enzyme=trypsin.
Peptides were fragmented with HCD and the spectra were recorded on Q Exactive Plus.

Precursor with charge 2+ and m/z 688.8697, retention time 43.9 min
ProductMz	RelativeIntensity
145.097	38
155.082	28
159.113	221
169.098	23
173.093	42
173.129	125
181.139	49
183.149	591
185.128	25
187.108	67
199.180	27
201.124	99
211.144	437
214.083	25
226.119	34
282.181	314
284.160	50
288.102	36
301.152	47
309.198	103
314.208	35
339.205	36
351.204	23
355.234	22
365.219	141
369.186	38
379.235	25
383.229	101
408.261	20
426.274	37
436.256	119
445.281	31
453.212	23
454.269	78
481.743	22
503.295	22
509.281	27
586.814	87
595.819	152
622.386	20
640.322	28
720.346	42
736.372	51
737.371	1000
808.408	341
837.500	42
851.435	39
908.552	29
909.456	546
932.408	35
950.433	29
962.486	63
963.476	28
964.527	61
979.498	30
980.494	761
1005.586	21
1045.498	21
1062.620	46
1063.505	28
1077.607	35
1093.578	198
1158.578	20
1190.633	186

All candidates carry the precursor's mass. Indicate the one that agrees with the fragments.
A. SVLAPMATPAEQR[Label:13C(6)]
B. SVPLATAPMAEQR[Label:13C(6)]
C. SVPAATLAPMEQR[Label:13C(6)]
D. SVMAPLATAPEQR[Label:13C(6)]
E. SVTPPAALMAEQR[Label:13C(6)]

B
Looking at matched b and y ions, we get 7 for A, 14 for B, 9 for C, 5 for D and 7 for E.

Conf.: 99%
Marked peaks:
m/z 181.139: y1
m/z 309.198: y2
m/z 509.281: y4
m/z 640.322: y5
m/z 737.371: y6
m/z 369.186: y6^2
m/z 808.408: y7
m/z 909.456: y8
m/z 980.494: y9
m/z 1093.578: y10
m/z 1190.633: y11
m/z 595.819: y11^2
m/z 187.108: b2
m/z 284.160: b3
m/z 720.346: y6-NH3
m/z 962.486: y9-H2O
m/z 963.476: y9-NH3
m/z 481.743: y9-H2O^2
m/z 586.814: y11-H2O^2
m/z 169.098: b2-H2O
m/z 379.235: b4-H2O
m/z 159.113: a2
m/z 145.097: int(AT-CO)
m/z 155.082: int(AT-H2O)
m/z 173.093: int(AT)
m/z 183.149: int(PL-CO)
m/z 185.128: int(LA)
m/z 211.144: int(PL)
m/z 282.181: int(PLA)
m/z 383.229: int(PLAT)
m/z 454.269: int(PLATA)